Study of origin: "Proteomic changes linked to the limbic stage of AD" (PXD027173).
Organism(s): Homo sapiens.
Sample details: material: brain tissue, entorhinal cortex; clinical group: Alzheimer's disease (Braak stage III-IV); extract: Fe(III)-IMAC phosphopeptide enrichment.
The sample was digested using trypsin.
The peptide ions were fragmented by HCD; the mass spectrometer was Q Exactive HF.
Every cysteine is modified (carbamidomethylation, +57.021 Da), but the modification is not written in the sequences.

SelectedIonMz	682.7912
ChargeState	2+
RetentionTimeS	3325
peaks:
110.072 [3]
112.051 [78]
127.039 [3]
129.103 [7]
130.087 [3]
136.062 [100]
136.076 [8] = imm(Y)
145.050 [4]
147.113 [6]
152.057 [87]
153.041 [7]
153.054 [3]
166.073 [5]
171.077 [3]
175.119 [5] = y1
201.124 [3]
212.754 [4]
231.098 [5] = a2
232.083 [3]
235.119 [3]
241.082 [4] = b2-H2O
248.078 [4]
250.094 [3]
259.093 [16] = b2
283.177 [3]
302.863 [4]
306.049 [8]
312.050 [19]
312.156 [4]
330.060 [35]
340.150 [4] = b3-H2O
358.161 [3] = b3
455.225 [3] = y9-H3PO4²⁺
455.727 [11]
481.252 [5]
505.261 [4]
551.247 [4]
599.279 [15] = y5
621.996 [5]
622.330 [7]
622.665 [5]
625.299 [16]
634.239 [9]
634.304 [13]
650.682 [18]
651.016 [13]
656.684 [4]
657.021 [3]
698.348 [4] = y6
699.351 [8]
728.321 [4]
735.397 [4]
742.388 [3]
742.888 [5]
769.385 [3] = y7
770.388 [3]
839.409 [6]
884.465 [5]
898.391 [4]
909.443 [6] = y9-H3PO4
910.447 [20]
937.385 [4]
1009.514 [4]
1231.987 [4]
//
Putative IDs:
1. EEVAS[+79.9663]AVSSSYR 90%
Theoretical neutral mass: 1363.5657 Da
Bonds covered: 6 of 11
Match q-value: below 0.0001
From protein: Microtubule-associated protein 6 (MAP6, Q96JE9)
Position in protein: 291-302
Taxon: Homo sapiens
Order not fixed by the main ion series: A4-S5, S8-Y11